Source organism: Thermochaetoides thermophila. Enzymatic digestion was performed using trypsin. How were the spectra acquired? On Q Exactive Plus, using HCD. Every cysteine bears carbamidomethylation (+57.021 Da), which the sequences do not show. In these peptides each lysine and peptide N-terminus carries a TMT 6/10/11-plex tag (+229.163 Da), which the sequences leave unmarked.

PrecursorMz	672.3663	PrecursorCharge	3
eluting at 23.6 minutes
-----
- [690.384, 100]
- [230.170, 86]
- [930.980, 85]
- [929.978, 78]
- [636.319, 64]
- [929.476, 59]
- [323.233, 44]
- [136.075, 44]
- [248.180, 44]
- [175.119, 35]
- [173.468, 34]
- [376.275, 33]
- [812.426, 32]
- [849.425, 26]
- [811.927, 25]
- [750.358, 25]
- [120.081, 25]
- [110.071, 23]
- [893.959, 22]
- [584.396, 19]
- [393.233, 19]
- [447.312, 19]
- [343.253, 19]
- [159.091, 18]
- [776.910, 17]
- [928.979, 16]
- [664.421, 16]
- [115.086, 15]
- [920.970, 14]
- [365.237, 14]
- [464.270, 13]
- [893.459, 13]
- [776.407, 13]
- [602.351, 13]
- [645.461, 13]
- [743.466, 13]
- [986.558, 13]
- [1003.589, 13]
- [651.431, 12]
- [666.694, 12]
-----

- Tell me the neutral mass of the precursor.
  Computed: 2014.077 Da. Method: (m/z − 1.00728) × 3.

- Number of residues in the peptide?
  14 residues.

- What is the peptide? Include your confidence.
  YAGN[Deamidated]GGVYGWDLKR (fairly high, 90%)

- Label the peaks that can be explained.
  y_10^2 (690.384), tag ion (230.170), b_4 (636.319), y_3^2 (323.233), Imm-Y (136.075), y_1 (175.119), y_13^2 M+1 (812.426), b_7 (849.425), y_13^2 (811.927), b_6 (750.358), b_1 (393.233), Imm-W (159.091), y_12^2 M+1 (776.910), a_1 (365.237), b_2 (464.270), y_12^2 (776.407), y_3 (645.461), y_4-17 (743.466), y_6-17 (986.558), y_6 (1003.589)

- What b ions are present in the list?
  b1, b2, b4, b6 and b7.

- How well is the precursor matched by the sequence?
  Taking 672.3632 as the calculated m/z, the error equals +4.6 ppm.

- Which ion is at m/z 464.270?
  That peak, m/z 464.270, is b_2: the first 2 residues (YA), charge 1+.

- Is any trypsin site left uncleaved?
  missed=1; after K13.